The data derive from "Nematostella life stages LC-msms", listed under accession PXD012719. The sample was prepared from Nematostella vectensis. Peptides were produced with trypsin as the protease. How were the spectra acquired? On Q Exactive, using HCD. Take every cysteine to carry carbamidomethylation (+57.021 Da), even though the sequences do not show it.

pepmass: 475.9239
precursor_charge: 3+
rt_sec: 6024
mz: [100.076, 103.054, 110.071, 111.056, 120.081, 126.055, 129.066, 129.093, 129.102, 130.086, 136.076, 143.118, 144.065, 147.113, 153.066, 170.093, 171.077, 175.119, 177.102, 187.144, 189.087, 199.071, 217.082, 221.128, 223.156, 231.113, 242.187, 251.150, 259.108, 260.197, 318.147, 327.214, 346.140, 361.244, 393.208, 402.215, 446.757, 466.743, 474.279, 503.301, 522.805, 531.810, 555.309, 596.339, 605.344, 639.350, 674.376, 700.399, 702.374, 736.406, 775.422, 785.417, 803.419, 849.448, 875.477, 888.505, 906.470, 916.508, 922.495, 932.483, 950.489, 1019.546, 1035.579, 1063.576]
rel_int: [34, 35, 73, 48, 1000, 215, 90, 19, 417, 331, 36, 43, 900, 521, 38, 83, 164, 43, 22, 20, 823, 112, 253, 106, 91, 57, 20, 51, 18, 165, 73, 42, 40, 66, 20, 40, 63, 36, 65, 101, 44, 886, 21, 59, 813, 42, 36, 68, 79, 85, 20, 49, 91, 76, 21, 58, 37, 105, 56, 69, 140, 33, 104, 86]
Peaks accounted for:
m/z 147.113: y1
m/z 260.197: y2
m/z 361.244: y3
m/z 639.350: y5
m/z 736.406: y6
m/z 446.757: y7++
m/z 503.301: y8++
m/z 531.810: y9++
m/z 605.344: y10++
m/z 217.082: b2
m/z 129.102: y1-H2O
m/z 130.086: y1-NH3
m/z 242.187: y2-H2O
m/z 875.477: y7-NH3
m/z 522.805: y9-H2O++
m/z 596.339: y10-H2O++
m/z 199.071: b2-H2O
m/z 346.140: b3-H2O
m/z 189.087: a2
m/z 327.214: internal-GIR
m/z 474.279: internal-FGIR
m/z 120.081: F immonium
Sequence: DTFGIRPMFTLK [almost certain, 99%]
Mods: none; Theoretical neutral mass: 1424.7486 Da; Precursor error: +0.9 ppm; Bonds covered: 9 of 11; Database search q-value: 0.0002; Source protein: Asparagine synthetase [glutamine-hydrolyzing] (NEMVEDRAFT_v1g163815, A7RXD3); Precursor neutral mass: 1424.750 Da; Order taken from the database: D1-T2, M8-F9